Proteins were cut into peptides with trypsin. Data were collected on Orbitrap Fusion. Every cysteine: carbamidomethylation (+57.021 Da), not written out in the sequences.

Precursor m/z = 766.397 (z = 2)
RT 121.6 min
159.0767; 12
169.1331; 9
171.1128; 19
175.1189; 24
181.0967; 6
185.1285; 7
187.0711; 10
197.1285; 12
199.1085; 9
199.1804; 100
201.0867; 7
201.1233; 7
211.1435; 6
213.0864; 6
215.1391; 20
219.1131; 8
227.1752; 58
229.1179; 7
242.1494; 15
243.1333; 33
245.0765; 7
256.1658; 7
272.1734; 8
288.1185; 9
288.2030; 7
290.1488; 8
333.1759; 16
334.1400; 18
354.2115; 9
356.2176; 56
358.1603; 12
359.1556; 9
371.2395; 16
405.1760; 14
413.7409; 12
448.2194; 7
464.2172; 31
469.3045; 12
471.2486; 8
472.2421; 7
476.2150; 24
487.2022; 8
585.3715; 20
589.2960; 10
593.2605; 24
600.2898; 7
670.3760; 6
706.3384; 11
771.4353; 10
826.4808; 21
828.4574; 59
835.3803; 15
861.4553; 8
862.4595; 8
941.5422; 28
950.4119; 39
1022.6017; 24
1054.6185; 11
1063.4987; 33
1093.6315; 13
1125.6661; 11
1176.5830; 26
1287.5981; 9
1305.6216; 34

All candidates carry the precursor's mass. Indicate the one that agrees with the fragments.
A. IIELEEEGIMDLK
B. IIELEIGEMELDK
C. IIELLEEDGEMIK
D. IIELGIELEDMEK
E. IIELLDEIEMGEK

Choose E, IIELLDEIEMGEK. Counting the matched b and y ions gives 6 for A, 6 for B, 7 for C, 6 for D and 12 for E.

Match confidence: 0.99
Fragment assignments:
int. GE-28	159.0767
int. GE	187.0711
a2	199.1804
int. LD-28	201.1233
int. IE-28	215.1391
b2	227.1752
int. LD	229.1179
int. IE	243.1333
int. DE	245.0765
y3	333.1759
b3	356.2176
int. LDE	358.1603
y4	464.2172
b4	469.3045
int. DEIE	487.2022
y5	593.2605
y6	706.3384
y7	835.3803
y8	950.4119
y9	1063.4987
y10	1176.5830
y11-18	1287.5981
y11	1305.6216